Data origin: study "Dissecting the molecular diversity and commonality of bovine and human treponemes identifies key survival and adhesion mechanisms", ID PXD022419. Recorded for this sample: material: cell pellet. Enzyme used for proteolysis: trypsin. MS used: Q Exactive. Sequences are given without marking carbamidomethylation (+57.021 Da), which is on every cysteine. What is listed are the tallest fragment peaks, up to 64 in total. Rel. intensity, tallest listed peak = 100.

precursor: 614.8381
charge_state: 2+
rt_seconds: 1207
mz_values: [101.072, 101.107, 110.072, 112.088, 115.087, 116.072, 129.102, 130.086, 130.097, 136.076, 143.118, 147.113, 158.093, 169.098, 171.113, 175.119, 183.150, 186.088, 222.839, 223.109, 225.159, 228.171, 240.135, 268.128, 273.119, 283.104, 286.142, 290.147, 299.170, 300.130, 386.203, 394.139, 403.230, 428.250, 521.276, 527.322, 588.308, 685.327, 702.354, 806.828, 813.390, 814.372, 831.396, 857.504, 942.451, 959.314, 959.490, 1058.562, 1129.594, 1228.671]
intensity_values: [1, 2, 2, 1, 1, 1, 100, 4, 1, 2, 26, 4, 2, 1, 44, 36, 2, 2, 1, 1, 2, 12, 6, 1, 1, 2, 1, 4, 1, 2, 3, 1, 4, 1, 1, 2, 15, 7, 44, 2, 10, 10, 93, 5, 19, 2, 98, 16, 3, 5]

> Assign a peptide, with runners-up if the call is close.
VAVKENGQLDR (prob. 0.99)

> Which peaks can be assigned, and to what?
101.072 -> Imm-Q; 101.107 -> Imm-K; 112.088 -> Imm-R-NH3; 143.118 -> a2; 158.093 -> y1-NH3; 171.113 -> b2; 175.119 -> y1; 186.088 -> int(GQ); 228.171 -> int(VK); 273.119 -> y2-NH3; 286.142 -> y5-NH3²⁺; 290.147 -> y2; 299.170 -> int(GQL); 300.130 -> int(NGQ); 386.203 -> y3-NH3; 403.230 -> y3; 428.250 -> int(AVKE); 521.276 -> y9-NH3²⁺; 527.322 -> b5; 588.308 -> y5; 685.327 -> y6-NH3; 702.354 -> y6; 813.390 -> y7-H2O; 814.372 -> y7-NH3; 831.396 -> y7; 959.490 -> y8; 1058.562 -> y9; 1129.594 -> y10; 1228.671 -> p

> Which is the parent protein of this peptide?
Electron transfer flavoprotein alpha/beta-subunit N-terminal domain-containing protein (HMPREF9195_00089, A0AA87NU80, Treponema medium), residues 17 to 27.

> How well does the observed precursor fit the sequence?
Referenced to the computed m/z of 614.8359, the error is +3.7 ppm.

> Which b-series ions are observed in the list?
b2 and b5.